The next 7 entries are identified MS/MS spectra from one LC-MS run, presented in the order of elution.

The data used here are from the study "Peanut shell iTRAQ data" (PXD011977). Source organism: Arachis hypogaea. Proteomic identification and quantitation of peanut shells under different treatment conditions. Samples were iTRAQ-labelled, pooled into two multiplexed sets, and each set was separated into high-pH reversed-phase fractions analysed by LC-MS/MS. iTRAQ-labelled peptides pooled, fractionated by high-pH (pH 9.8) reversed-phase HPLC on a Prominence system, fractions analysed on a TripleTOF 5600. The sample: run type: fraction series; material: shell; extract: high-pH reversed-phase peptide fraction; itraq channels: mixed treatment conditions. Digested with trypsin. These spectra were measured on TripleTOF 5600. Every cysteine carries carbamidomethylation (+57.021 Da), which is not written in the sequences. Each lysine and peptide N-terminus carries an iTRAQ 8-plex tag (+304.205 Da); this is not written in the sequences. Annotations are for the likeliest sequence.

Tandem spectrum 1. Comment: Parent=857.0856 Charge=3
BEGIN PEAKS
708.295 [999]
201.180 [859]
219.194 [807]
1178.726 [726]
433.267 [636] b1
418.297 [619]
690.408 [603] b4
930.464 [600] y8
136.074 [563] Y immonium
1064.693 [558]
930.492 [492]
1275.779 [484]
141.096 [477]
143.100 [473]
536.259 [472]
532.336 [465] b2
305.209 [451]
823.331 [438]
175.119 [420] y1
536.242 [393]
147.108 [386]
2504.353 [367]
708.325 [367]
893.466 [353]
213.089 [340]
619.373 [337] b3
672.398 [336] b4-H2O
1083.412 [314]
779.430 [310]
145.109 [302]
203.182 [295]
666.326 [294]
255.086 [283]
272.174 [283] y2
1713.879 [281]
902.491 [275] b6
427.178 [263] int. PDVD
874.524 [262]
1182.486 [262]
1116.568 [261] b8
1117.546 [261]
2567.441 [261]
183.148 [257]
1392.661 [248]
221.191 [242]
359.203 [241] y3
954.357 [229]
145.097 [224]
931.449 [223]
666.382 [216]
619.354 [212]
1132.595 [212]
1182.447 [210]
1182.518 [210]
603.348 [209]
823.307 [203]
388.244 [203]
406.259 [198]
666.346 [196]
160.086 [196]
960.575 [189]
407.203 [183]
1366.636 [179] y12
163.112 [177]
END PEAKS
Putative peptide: QVSAPDVDSSYGEPTEMLSPR 0.99

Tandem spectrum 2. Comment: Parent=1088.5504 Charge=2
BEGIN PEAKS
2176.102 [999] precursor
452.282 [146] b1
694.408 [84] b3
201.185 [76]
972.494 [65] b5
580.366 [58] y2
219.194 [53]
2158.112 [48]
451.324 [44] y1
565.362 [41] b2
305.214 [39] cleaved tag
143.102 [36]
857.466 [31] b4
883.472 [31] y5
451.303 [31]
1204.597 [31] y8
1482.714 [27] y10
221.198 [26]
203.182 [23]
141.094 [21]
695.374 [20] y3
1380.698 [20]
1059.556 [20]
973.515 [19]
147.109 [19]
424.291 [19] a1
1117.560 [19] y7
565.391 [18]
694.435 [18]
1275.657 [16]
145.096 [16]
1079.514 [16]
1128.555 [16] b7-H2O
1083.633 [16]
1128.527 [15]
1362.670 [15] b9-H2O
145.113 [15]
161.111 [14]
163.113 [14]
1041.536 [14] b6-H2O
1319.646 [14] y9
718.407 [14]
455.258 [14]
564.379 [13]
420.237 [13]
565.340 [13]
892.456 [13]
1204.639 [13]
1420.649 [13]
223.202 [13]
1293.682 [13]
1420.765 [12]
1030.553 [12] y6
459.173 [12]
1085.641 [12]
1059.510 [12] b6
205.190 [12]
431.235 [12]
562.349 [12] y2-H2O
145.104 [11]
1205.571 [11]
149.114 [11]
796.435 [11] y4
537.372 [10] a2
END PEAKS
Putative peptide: FIEYDSSFSTDEK 0.99

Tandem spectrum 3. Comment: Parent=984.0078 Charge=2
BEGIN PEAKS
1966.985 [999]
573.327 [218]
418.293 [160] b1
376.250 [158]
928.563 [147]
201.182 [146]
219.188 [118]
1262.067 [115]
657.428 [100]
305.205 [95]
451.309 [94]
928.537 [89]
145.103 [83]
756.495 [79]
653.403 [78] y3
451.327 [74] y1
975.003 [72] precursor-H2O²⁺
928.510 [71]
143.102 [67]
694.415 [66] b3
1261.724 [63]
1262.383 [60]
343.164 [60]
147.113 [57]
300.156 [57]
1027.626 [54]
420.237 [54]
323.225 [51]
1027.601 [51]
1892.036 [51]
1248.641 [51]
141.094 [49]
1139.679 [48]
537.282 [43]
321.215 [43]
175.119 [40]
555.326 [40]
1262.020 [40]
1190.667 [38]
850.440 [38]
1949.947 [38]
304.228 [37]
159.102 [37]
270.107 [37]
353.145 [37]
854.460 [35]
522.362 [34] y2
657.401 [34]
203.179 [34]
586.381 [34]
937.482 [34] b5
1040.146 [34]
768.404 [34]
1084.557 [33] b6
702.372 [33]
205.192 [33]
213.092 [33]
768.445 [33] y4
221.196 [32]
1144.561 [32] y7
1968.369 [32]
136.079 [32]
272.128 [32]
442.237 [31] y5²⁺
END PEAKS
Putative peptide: LFEENFDDMAK 0.90

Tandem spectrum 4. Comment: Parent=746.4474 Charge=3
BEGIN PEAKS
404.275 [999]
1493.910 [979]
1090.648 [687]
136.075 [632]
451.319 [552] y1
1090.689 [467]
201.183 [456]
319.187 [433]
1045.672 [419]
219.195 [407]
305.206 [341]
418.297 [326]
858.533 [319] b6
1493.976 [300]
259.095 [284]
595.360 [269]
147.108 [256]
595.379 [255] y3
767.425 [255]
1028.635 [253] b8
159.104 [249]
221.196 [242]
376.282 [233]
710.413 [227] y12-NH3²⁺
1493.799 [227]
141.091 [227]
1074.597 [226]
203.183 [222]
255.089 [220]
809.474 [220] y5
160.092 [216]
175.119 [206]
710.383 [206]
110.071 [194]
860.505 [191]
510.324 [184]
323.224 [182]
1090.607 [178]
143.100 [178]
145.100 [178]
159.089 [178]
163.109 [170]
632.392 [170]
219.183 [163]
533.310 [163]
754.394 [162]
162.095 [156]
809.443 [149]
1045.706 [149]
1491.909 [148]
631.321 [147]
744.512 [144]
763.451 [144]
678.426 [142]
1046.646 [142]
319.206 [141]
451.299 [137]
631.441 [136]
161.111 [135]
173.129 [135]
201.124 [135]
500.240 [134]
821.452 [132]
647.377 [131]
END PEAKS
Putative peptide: NLVLGGIGSITVVDGSK 0.90

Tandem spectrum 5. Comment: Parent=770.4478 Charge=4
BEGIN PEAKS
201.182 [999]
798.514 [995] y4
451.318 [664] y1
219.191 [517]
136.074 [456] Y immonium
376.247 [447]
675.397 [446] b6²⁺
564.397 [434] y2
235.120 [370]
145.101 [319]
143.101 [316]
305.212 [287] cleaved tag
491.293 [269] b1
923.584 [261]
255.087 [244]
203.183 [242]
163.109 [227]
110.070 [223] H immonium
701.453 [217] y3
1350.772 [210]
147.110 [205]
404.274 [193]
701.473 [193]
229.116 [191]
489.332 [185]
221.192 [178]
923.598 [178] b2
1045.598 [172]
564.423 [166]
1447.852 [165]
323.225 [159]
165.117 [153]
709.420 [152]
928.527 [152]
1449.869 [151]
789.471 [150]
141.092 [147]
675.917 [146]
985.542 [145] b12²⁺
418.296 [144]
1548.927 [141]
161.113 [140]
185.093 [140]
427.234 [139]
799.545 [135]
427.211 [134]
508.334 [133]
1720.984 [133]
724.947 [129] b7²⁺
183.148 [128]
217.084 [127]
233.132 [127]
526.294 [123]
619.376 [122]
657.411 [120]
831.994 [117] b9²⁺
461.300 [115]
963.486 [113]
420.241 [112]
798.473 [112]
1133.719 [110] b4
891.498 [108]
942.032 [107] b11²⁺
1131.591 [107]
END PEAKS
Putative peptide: WKPLTDVVDGYSPTLPHLK 0.99

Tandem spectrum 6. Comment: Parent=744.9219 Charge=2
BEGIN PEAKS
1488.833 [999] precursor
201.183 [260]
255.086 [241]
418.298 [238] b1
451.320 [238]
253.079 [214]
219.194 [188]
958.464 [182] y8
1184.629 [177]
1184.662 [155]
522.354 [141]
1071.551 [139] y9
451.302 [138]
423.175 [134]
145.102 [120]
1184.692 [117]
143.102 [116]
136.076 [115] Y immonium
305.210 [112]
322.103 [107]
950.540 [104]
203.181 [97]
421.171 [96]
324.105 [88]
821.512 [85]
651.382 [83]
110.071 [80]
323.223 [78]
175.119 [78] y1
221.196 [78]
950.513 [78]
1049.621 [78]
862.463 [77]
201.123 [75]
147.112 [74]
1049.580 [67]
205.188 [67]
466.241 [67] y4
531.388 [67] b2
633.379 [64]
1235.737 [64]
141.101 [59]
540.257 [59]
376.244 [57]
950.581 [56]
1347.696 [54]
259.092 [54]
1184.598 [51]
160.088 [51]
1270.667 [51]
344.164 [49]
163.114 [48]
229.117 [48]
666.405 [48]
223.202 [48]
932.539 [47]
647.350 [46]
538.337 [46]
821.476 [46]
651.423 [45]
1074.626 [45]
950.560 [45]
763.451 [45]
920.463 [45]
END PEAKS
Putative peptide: LLYSLEYAGR 0.90

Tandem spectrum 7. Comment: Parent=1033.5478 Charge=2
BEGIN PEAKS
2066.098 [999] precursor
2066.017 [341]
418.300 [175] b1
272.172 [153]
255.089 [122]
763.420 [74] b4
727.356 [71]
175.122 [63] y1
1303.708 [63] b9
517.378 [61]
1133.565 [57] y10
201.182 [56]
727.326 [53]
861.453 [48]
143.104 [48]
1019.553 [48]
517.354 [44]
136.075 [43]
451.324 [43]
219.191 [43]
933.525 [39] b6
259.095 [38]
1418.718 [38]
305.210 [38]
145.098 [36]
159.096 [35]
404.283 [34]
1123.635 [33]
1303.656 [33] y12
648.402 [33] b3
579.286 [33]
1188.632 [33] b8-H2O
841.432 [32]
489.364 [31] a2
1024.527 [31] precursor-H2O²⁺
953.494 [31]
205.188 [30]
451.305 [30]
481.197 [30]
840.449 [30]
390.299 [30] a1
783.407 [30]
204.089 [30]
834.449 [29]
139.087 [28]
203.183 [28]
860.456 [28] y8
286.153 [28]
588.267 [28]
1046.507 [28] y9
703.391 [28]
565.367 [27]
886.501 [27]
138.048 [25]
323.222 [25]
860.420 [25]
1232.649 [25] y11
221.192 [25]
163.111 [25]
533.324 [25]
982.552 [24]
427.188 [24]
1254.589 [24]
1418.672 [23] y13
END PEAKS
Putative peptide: LVMDAVSWPALSESTR 0.99